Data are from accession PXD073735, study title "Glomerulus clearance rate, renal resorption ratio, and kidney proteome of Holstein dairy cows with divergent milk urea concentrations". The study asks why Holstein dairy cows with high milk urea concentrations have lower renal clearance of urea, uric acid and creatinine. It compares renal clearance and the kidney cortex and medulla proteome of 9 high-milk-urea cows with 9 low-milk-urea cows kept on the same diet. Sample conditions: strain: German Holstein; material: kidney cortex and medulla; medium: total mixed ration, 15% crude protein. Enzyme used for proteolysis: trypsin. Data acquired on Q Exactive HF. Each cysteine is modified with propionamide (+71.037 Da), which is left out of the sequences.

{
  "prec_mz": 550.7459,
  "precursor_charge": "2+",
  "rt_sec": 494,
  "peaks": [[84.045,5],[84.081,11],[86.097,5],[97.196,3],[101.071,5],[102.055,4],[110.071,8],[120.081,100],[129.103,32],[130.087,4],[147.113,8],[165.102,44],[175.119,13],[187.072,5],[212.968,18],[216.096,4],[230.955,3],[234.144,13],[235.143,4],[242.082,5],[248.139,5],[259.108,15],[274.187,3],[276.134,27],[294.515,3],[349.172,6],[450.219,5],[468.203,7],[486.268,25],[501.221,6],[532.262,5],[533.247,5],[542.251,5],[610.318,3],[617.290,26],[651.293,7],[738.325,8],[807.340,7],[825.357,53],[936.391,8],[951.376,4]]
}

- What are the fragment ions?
    120.081 F immonium
  825.357 y8
  129.103 y1-H2O
  276.134 b2
  259.108 b2-NH3
  234.144 y2
  84.081 K-NH3 immonium
  936.391 y9-NH3
  147.113 y1
  738.325 y7
  651.293 y6
  807.340 y8-H2O
  468.203 y9-H2O²⁺
  349.172 y3
  101.071 Q immonium
  84.045 Q-NH3 immonium
  450.219 y4
  248.139 a2
  216.096 int(QS)
  130.087 y1-NH3

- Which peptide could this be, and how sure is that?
  FQSSSNTDSK
Certainty: near certain

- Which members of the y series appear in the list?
  y1, y2, y3, y4, y6, y7 and y8.

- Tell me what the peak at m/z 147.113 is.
  m/z 147.113: y1, the last residue (K), charge 1+.

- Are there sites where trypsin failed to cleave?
  Missed cleavages: none.